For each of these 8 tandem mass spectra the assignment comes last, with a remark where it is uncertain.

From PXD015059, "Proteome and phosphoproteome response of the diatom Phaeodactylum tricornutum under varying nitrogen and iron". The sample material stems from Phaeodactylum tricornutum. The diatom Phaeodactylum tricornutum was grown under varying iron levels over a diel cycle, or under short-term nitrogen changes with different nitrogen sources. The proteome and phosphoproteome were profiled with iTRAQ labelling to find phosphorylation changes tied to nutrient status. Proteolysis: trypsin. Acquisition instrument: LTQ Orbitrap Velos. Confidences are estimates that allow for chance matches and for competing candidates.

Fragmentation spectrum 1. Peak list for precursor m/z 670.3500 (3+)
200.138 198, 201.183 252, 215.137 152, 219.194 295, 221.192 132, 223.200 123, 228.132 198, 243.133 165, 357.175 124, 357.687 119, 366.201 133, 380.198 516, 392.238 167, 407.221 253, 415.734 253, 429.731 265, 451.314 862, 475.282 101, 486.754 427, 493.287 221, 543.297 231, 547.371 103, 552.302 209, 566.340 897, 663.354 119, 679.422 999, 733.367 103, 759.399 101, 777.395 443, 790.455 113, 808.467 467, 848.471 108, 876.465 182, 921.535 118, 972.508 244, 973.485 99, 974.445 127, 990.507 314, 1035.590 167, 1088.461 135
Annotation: 451.314 -> y1, 566.340 -> y2, 679.422 -> y3, 808.467 -> y4, 1035.590 -> y6, 392.238 -> b1, 493.287 -> b2, 974.445 -> b6, 790.455 -> y4-H2O, 475.282 -> b2-H2O, 663.354 -> b4-H3PO4, 777.395 -> b5-H3PO4, 876.465 -> b6-H3PO4, 990.507 -> b7-H3PO4, 200.138 -> int. NL-CO, 215.137 -> int. LE-CO, 228.132 -> int. NL, 243.133 -> int. LE, 357.175 -> int. NLE
Best match: (+304.21)-STTS(+79.97)NVNLELDK(+304.21), probability 0.70; else (+304.21)-STT(+79.97)SNVNLELDK(+304.21), probability 0.25
Same sequence; the site is what is uncertain.

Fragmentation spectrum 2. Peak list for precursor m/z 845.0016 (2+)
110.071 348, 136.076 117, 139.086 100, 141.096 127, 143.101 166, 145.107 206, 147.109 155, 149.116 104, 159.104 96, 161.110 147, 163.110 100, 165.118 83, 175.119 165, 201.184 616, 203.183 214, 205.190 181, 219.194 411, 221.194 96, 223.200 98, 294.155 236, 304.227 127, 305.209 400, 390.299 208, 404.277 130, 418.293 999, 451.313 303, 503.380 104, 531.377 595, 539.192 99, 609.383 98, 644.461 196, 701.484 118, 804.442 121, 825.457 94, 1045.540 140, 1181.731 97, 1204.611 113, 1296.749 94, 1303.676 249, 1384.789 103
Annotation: 451.313 -> y1, 609.383 -> y3, 825.457 -> y5, 1045.540 -> y7, 418.293 -> b1, 531.377 -> b2, 644.461 -> b3, 701.484 -> b4, 390.299 -> a1, 503.380 -> a2, 136.076 -> immonium Y, 305.209 -> whole tag
Best match: (+304.21)-ILIGYSESAK(+304.21), probability 0.99

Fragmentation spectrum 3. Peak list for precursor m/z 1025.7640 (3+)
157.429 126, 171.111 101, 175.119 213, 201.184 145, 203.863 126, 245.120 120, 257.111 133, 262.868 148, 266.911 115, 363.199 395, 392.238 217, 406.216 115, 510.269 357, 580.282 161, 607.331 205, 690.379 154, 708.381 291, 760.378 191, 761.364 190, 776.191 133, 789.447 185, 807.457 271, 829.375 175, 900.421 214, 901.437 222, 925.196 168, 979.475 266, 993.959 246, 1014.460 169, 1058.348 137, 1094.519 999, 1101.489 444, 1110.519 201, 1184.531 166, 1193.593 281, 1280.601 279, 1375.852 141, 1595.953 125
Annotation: 175.119 -> y1, 363.199 -> y3, 510.269 -> y4, 392.238 -> b1, 607.331 -> b4, 708.381 -> b5, 807.457 -> b6, 1094.519 -> b9, 1193.593 -> b10, 829.375 -> y7-H3PO4, 900.421 -> y8-H3PO4, 1014.460 -> y9-H3PO4, 1101.489 -> y10-H3PO4, 690.379 -> b5-H2O, 789.447 -> b6-H2O
Best match: (+304.21)-SGASTVGDDVSSM(+15.99)SQM(+15.99)SNAS(+79.97)SYFSTR, probability 0.50; else (+304.21)-SGASTVGDDVSSM(+15.99)SQM(+15.99)SNASS(+79.97)YFSTR, probability 0.45
Same sequence; the site is what is uncertain.

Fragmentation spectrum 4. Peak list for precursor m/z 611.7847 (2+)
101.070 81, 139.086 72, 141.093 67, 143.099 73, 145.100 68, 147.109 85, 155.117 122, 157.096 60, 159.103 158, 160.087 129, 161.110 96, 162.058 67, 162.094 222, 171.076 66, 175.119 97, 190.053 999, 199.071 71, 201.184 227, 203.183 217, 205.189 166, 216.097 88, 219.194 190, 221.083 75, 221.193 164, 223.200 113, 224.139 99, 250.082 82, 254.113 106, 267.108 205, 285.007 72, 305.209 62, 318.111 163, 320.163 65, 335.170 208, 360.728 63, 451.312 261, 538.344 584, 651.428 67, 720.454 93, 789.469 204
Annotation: 451.312 -> y1, 538.344 -> y2, 651.428 -> y3, 190.053 -> b1, 318.111 -> b2, 720.454 -> y4-H3PO4, 360.728 -> y4-H3PO4 2+, 254.113 -> b2-CH4SO, 162.058 -> a1, 101.070 -> immonium Q, 305.209 -> whole tag
Best match: (+42.01)-M(+15.99)QSS(+79.97)ISK(+304.21), probability 0.90; else (+42.01)-M(+15.99)QS(+79.97)SISK(+304.21), probability 0.05
Same sequence; the site is what is uncertain.

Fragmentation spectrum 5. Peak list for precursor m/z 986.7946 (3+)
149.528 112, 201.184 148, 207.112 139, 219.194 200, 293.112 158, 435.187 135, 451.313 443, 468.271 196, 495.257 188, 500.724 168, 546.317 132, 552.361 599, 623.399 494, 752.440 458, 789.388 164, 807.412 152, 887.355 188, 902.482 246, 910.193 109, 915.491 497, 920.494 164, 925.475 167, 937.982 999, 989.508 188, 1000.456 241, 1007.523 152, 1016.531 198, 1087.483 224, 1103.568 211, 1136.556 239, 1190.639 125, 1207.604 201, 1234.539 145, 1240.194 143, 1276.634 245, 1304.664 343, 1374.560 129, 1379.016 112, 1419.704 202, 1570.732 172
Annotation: 451.313 -> y1, 552.361 -> y2, 623.399 -> y3, 752.440 -> y4, 915.491 -> y5, 1016.531 -> y6, 1103.568 -> y7, 1190.639 -> y8, 1304.664 -> y10, 1419.704 -> y11, 1234.539 -> b9, 546.317 -> b3-H3PO4, 807.412 -> b6-H3PO4, 920.494 -> b7-H3PO4, 1000.456 -> b7-H2O, 1007.523 -> b8-H3PO4, 1087.483 -> b8-H2O, 1136.556 -> b9-H3PO4, 1207.604 -> b10-H3PO4, 293.112 -> int. YE, 435.187 -> int. EASF
Best match: (+304.21)-TAS(+79.97)SSSLSEASFDGGSSTYEATK(+304.21), probability 0.50; else (+304.21)-T(+79.97)ASSSSLSEASFDGGSSTYEATK(+304.21), probability 0.15; else (+304.21)-TASSS(+79.97)SLSEASFDGGSSTYEATK(+304.21), probability 0.15; else (+304.21)-TASS(+79.97)SSLSEASFDGGSSTYEATK(+304.21), probability 0.15
Same sequence; the site is what is uncertain.

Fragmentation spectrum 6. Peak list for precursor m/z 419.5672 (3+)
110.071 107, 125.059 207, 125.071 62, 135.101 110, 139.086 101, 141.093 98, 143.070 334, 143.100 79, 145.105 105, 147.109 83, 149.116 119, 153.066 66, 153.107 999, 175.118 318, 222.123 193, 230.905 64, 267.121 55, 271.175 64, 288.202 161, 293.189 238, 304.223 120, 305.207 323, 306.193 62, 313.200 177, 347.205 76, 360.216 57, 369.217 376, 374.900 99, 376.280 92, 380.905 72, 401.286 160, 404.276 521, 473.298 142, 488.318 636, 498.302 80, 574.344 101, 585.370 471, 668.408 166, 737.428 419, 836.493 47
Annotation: 175.118 -> y1, 288.202 -> y2, 401.286 -> y3, 488.318 -> y4, 585.370 -> y5, 293.189 -> y5 2+, 404.276 -> b1, 271.175 -> y2-NH3, 668.408 -> y6-H3PO4, 473.298 -> b2-H2O, 574.344 -> b3-H3PO4
Best match: (+304.21)-VST(+79.97)PSLLR, probability 0.65; else (+304.21)-VS(+79.97)TPSLLR, probability 0.30
Same sequence; the site is what is uncertain.

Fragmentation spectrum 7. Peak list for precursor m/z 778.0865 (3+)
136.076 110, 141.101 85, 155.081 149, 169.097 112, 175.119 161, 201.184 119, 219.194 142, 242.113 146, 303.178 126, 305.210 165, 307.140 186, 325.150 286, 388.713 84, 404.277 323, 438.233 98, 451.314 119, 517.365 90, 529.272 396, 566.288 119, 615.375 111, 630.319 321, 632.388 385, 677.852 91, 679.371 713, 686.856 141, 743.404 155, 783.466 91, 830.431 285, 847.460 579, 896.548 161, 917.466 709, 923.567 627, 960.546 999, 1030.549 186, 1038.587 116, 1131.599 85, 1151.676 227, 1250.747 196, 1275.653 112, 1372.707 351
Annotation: 175.119 -> y1, 303.178 -> y2, 529.272 -> y4, 630.319 -> y5, 743.404 -> y6, 830.431 -> y7, 917.466 -> y8, 1030.549 -> y9, 1131.599 -> y10, 1275.653 -> y12, 1372.707 -> y13, 686.856 -> y13 2+, 566.288 -> b3, 679.371 -> b4, 847.460 -> b6, 960.546 -> b7, 677.852 -> y13-H2O 2+, 615.375 -> b4-CH4SO, 783.466 -> b6-CH4SO, 896.548 -> b7-CH4SO, 141.101 -> int. PA-CO, 155.081 -> int. PG, 169.097 -> int. PA, 242.113 -> int. PGS, 305.210 -> whole tag
Best match: (+304.21)-M(+15.99)GGIPALPGSTLSSLTPEQR, probability 0.99

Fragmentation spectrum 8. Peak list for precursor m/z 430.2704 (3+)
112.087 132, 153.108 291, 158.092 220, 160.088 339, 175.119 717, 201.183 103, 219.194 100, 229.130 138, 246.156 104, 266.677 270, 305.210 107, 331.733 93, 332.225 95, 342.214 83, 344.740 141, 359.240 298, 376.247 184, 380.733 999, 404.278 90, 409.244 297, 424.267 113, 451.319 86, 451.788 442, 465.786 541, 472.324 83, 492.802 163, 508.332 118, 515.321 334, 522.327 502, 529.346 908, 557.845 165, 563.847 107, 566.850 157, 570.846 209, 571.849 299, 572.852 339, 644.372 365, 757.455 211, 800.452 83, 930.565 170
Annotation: 175.119 -> y1, 246.156 -> y2, 359.240 -> y3, 472.324 -> y4, 529.346 -> y5, 644.372 -> y6, 757.455 -> y7, 376.247 -> b1, 266.677 -> b2 2+, 380.733 -> b4 2+, 409.244 -> b5 2+, 930.565 -> b6, 465.786 -> b6 2+, 522.327 -> b7 2+, 557.845 -> b8 2+, 158.092 -> y1-NH3, 229.130 -> y2-NH3, 342.214 -> y3-NH3, 515.321 -> b2-NH3, 800.452 -> b5-NH3, 424.267 -> precursor-H2O 3+, 112.087 -> immonium R-NH3, 305.210 -> whole tag
Best match: (+304.21)-ARLDGILAR, probability 0.99